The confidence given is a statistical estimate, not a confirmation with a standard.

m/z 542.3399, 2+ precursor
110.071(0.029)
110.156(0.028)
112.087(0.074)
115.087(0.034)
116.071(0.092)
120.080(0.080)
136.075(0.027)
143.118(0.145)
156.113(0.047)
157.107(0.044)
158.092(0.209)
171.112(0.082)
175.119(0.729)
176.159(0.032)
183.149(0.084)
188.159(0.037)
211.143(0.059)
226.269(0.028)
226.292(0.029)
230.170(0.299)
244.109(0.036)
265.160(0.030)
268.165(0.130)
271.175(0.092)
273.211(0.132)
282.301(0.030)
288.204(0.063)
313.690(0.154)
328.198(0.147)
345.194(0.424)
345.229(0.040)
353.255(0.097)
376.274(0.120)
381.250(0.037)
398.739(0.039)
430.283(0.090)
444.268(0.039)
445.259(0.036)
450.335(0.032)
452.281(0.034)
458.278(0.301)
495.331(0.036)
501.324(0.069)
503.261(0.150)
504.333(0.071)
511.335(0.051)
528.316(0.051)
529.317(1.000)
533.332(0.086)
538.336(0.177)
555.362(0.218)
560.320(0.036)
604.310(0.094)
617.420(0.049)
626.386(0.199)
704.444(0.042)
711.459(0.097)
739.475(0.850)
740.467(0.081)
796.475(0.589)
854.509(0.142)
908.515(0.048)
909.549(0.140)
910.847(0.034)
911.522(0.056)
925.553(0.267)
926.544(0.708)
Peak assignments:
m/z 175.119: y1+ +R
m/z 288.204: y2+ +I
m/z 345.229: y3+ +G
m/z 555.362: y5+ +PL
m/z 739.475: y7+ +LA
m/z 345.194: b1+ +(+229.16)-D
m/z 458.278: b2+ +L
m/z 529.317: b3+ +A
m/z 796.475: b6+ +PLG
m/z 909.549: b7+ +I
m/z 157.107: y1-H2O+
m/z 158.092: y1-NH3+
m/z 271.175: y2-NH3+
m/z 328.198: y3-NH3+
m/z 538.336: y5-NH3+
m/z 430.283: a2+
m/z 501.324: a3+
m/z 533.332: precursor-H2O++
m/z 143.118: LG-CO internal
m/z 171.112: LG internal
m/z 183.149: PL-CO internal
m/z 211.143: PL internal
m/z 268.165: PLG internal
m/z 381.250: PLGI internal
m/z 112.087: Imm-R-NH3
m/z 230.170: intact tag
Proposed sequence: (+229.16)-DLAPLGIR (confidence 99%)
PTMs: a TMT 6/10/11-plex tag on the N-terminus
Formula: C46[13C]4H87N12[15N]O13
Monoisotopic mass: 1082.6651 Da
Backbone bonds with an ion: 6 of 7
From protein: 3-hydroxyacyl-CoA dehydrogenase type-2 (HSD17B10, A0A8V0X2T8)
Species: Gallus gallus
Precursor neutral mass: 1082.665 Da

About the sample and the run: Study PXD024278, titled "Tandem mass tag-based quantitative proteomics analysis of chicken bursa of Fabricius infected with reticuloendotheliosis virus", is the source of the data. The sample is from Gallus gallus. Sample details: strain: specific-pathogen-free chicken; material: bursa of Fabricius; fraction: 8. The protease here was trypsin. Precursors were fragmented using HCD; instrument: Q Exactive Plus.